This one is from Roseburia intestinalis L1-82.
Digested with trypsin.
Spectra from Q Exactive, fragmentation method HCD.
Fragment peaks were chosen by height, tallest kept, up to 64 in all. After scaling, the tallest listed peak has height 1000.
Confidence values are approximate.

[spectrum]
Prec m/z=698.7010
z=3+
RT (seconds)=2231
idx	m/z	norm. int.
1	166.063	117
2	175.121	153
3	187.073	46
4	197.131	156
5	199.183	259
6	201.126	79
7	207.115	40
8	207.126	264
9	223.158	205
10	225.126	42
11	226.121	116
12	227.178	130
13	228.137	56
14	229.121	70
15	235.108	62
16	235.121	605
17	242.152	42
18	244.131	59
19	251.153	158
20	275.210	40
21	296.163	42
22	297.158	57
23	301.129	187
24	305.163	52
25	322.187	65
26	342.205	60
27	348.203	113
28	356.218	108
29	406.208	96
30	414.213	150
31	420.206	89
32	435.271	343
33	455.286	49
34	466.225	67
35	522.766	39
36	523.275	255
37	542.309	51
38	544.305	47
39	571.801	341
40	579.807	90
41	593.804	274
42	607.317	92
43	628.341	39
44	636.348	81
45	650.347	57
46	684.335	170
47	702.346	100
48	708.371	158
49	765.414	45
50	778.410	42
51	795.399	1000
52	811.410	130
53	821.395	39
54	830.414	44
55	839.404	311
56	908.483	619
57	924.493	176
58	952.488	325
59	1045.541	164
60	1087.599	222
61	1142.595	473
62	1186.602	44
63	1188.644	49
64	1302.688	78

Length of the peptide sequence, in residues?
18 residues in total.

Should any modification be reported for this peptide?
Yes, the following: cyclisation to pyroglutamate on the N-terminus.

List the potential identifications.
[Gln->pyro-Glu]-QIADKYHIPHISTGDIFR (confidence 99%)

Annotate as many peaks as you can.
175.121	y1
197.131	a2
207.115	b2-H2O
223.158	internal HI-CO
225.126	b2
229.121	internal DI
235.121	internal PH
244.131	internal DK
251.153	internal HI
296.163	b3
301.129	internal YH
305.163	y2-NH3
322.187	y2
348.203	internal HIP
414.213	internal YHI
420.206	b7(2+)
435.271	y3
523.275	y9(2+)
542.309	internal KYHI
571.801	y10(2+)
593.804	b10(2+)
607.317	y5
628.341	y11(2+)
650.347	b11(2+)
684.335	b6-H2O
702.346	b6
708.371	y6
778.410	y13(2+)
795.399	y7
811.410	a7
821.395	b7-H2O
830.414	b15(2+)
839.404	b7
908.483	y8
924.493	a8
952.488	b8
1045.541	y9
1142.595	y10
1186.602	b10

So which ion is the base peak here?
The ion y7 accounts for m/z 795.399: the last 7 residues (STGDIFR), charge 1+.

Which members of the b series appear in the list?
b2, b3, b6, b7, b8, b10, b11 and b15.

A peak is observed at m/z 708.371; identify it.
The identity of the m/z 708.371 peak is y6: the last 6 residues (TGDIFR), charge 1+.